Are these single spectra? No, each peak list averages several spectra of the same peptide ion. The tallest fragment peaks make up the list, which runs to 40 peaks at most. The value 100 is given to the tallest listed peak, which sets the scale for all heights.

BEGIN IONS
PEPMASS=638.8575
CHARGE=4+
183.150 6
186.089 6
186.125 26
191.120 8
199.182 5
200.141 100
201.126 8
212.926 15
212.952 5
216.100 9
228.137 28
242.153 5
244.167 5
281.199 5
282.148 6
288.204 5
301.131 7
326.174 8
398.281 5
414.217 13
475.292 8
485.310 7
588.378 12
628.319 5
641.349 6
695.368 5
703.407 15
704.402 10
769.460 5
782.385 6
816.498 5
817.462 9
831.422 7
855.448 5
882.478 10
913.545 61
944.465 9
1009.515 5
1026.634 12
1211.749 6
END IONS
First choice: [+57.0215]-GIIYHVDATQSVGKLPIDLSQLK, probability 0.85; alternatively something unlisted, probability 0.15
Molecular formula: C115H190N30O35 | Bond coverage: 10 of 22 | Protein: Cysteine desulfurase IscS (iscS, P0A6B7) | Stretches of unproven order: G1-I2, I3-H5, V6-D7, A8-V12, G13-K14, S20-K23
Assigned peaks: 200.14 is a2, 913.55 is y8, 228.14 is b2, 186.13 is int. GK, 703.41 is y6, 414.22 is int. IYH, 588.38 is y5, 1026.63 is y9, 704.40 is y6 iso1, 216.10 is int. QS, 475.29 is y4, 201.13 is int. LS, 326.17 is int. PID, 301.13 is int. YH, 1211.75 is y11, 641.35 is b5, 816.50 is y7, 855.45 is b7, 398.28 is int. VGKL, 1009.52 is b9-H2O, 242.15 is int. QL

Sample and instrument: Origin (species): Escherichia coli. Spectra were acquired by HCD fragmentation.